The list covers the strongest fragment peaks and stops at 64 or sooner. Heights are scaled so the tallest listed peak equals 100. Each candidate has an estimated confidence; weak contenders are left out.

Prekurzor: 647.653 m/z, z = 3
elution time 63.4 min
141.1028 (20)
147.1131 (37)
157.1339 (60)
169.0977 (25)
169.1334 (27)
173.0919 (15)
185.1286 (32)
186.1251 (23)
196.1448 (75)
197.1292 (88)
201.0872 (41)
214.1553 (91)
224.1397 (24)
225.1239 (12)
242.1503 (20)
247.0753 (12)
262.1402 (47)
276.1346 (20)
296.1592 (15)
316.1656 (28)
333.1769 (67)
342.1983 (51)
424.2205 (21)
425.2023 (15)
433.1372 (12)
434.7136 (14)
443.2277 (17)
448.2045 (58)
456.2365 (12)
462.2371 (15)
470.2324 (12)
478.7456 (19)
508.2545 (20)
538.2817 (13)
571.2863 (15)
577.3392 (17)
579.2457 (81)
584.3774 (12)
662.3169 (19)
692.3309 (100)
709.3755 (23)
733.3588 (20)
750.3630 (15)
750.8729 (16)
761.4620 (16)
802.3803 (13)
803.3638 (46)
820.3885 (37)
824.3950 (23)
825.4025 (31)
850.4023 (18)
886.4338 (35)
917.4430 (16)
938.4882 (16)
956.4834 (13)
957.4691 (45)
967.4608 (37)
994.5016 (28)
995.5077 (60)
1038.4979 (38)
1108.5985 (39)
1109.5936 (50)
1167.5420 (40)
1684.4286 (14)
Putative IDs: {"QIAEFK(cam)EAFQLMDADK": "75%"}
Observed mass: 1939.937 Da
Ions assigned: y1 at 147.11; int(IA-CO) at 157.13; int(AE-CO) at 173.09; int(IA) at 185.13; int(AE) at 201.09; a2 at 214.16; b2-H2O at 224.14; b2-NH3 at 225.12; b2 at 242.15; int(MD) at 247.08; y2 at 262.14; int(FQ) at 276.13; b3-NH3 at 296.16; y3 at 333.18; b4-H2O at 424.22; b4-NH3 at 425.20; int(MDAD) at 433.14; b7-H2O++ at 443.23; y4 at 448.20; int(EFK(cam)) at 462.24; b8-H2O++ at 478.75; b5-H2O at 571.29; y5 at 579.25; y6 at 692.33; y12++ at 750.36; y7-H2O at 802.38; y7-NH3 at 803.36; y7 at 820.39; y14++ at 850.40; b7-NH3 at 886.43; b8-H2O at 956.48; b8-NH3 at 957.47; y8 at 967.46; y9 at 1038.50; y10 at 1167.54

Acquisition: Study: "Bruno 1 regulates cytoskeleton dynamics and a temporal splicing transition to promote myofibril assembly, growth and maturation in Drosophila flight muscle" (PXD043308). The sample was obtained from Drosophila melanogaster. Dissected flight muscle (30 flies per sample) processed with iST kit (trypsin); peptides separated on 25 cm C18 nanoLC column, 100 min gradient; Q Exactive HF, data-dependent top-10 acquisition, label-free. Sample conditions: material: flight muscle. Digest: trypsin. MS instrument: Q Exactive HF | fragmentation: HCD.